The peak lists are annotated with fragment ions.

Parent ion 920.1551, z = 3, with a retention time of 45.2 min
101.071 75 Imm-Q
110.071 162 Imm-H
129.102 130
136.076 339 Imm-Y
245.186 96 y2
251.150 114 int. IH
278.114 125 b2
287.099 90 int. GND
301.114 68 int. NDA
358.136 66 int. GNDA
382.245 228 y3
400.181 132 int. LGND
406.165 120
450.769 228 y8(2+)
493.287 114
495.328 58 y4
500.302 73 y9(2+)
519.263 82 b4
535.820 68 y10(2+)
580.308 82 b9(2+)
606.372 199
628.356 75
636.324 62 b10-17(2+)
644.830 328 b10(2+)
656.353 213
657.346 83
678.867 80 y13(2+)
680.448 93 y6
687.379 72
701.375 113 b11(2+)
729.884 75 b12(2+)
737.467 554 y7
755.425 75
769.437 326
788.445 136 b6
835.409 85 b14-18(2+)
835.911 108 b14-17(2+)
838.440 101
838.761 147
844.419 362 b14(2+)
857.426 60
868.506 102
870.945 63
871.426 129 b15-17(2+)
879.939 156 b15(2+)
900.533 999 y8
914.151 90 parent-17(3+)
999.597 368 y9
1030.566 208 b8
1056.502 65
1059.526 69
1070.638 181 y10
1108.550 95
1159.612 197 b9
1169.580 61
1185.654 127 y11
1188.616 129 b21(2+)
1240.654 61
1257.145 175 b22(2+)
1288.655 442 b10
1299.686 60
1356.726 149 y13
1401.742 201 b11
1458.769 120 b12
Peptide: YNQLLRIEEELGNDAVYGGKIHIL at M+1 (strong, 90%)
Modified residues: none | Formula: C124H197N33O38 | Calculated mass: 2756.4497 Da | Explained intensity: 77% | Neutral mass: 2757.443 Da (M+1 peak)

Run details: Sample species: Akkermansia muciniphila ATCC BAA-835. The sample: strain: MucT (ATCC BAA-835); material: cells; medium: basal medium; treatment: vehicle control; time: 21 h. The proteins underwent trypsin digestion. Fragmentation: HCD; instrument: Orbitrap Exploris 480.